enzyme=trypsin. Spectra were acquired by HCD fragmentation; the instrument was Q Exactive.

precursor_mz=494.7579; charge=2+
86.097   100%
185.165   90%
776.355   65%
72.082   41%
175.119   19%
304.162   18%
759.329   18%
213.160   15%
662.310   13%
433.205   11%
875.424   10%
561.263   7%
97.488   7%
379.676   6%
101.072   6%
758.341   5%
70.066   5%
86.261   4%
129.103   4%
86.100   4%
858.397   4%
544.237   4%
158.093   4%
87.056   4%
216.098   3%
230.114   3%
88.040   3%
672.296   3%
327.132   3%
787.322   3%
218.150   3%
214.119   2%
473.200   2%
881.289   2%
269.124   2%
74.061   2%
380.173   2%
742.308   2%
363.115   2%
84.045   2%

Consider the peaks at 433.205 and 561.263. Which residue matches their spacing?
The gap amounts to 128.058; the matching residue is glutamine (Q) at residue mass 128.059.

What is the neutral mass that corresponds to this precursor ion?
It comes to 987.501 Da, via (m/z − 1.00728) × 2.

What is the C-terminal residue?
Arginine, i.e. R.

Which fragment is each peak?
175.119 y1 +R; 304.162 y2 +E; 433.205 y3 +E; 561.263 y4 +Q; 662.310 y5 +T; 776.355 y6 +N; 875.424 y7 +V; 213.160 b2 +LV; 158.093 y1-NH3; 544.237 y4-NH3; 758.341 y6-H2O; 759.329 y6-NH3; 379.676 y6-H2O^2; 858.397 y7-NH3; 185.165 a2; 214.119 internal-VN; 216.098 internal-NT; 230.114 internal-TQ; 473.200 internal-NTQE; 72.082 imm(V); 74.061 imm(T); 84.045 imm(E-H2O); 86.097 imm(L/I); 87.056 imm(N); 101.072 imm(Q)

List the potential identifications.
LVNTQEER - very strong, 99%

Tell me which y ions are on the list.
y1, y2, y3, y4, y5, y6 and y7.

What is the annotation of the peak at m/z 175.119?
The signal at m/z 175.119 is annotated y1: the last residue (R), charge 1+.

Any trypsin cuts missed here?
No, none.

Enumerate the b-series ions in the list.
b2.